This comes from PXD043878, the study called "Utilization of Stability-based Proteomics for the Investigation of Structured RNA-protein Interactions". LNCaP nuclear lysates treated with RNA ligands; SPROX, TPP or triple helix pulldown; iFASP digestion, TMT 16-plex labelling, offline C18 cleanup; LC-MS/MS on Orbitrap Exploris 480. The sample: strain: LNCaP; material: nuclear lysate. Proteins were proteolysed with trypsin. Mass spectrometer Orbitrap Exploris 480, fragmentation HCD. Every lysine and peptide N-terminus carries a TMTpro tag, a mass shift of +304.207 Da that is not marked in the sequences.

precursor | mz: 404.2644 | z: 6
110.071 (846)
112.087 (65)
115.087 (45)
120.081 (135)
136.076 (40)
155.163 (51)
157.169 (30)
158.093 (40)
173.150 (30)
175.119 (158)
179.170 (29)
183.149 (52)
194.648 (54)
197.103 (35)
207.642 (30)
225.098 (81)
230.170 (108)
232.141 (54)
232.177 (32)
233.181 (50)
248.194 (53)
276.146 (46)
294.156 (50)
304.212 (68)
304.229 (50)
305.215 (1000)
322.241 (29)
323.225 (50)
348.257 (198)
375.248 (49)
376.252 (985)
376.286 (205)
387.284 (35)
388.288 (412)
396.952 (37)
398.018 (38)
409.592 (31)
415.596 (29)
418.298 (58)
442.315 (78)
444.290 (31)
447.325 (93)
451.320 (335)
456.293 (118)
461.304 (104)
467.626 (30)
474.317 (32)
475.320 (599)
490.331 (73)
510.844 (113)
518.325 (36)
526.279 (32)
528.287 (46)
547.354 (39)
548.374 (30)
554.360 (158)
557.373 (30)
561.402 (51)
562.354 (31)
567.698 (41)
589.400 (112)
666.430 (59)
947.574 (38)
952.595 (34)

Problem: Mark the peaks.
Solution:
- 110.071: Imm-H
- 197.103: int. HS-CO
- 225.098: int. HS
- 294.156: int. GVH
- 305.215: cleaved tag
- 348.257: a1
- 376.252: b1
- 415.596: y5+++
- 442.315: y2++
- 447.325: a2
- 451.320: y1
- 475.320: b2
- 490.331: int. KG
- 510.844: y3++
- 554.360: y4++
- 589.400: int. KGV

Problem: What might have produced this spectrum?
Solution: AVLKGVHSHKK (almost certain, 99%)

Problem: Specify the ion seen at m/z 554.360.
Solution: m/z 554.360, ion y4++, the last 4 residues (SHKK), charge 2+.